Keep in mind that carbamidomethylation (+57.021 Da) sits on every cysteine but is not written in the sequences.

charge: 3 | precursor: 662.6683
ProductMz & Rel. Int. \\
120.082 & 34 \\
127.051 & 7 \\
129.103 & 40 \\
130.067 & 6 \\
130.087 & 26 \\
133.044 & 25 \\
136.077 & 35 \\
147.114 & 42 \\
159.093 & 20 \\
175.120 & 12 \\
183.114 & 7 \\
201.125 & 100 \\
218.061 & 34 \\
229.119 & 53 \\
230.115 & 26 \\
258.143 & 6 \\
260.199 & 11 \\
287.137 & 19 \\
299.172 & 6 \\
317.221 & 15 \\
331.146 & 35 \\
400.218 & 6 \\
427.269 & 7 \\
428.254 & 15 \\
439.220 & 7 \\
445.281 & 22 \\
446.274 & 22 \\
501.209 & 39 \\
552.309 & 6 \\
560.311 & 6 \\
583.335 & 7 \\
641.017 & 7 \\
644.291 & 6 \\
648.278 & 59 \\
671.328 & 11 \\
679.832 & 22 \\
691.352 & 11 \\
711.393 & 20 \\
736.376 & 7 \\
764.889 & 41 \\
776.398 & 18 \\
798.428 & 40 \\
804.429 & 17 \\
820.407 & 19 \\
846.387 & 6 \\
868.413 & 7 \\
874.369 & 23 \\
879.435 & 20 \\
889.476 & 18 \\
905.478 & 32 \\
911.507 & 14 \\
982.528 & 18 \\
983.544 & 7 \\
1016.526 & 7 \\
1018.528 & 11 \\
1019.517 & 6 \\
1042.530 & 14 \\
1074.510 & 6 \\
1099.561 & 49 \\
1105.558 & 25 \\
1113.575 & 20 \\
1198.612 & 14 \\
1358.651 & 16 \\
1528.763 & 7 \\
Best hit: VETQGICVGHTLMDQGLK (very high)
Mods: only the fixed ones; Elemental formula: C83H140N24O28S2; Calculated monoisotopic mass: 1984.9710 Da; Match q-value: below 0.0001; Neutral mass: 1984.983 Da
Peak identities: 147.114 y1 | 260.199 y2 | 317.221 y3 | 445.281 y4 | 560.311 y5 | 691.352 y6 | 804.429 y7 | 905.478 y8 | 1042.530 y9 | 1099.561 y10 | 1198.612 y11 | 1358.651 y12 | 679.832 y12++ | 736.376 y13++ | 1528.763 y14 | 764.889 y14++ | 879.435 y16++ | 229.119 b2 | 129.103 y1-H2O | 130.087 y1-NH3 | 427.269 y4-H2O | 428.254 y4-NH3 | 671.328 y12-NH3++ | 820.407 y15-NH3++ | 201.125 a2 | 230.115 internal TQ | 287.137 internal TQG | 299.172 internal QGI | 331.146 internal GIC | 400.218 internal TQGI | 133.044 imm. C(cam)

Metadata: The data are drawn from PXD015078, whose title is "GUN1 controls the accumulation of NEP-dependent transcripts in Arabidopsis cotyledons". Species of origin: Arabidopsis thaliana. Recorded for this sample: strain: Col-0; genotype: wild type; material: seedlings (cotyledons); treatment: lincomycin; time: 6 days after sowing; extract: soluble protein fraction. Proteins were digested with trypsin. Data were collected on Q Exactive.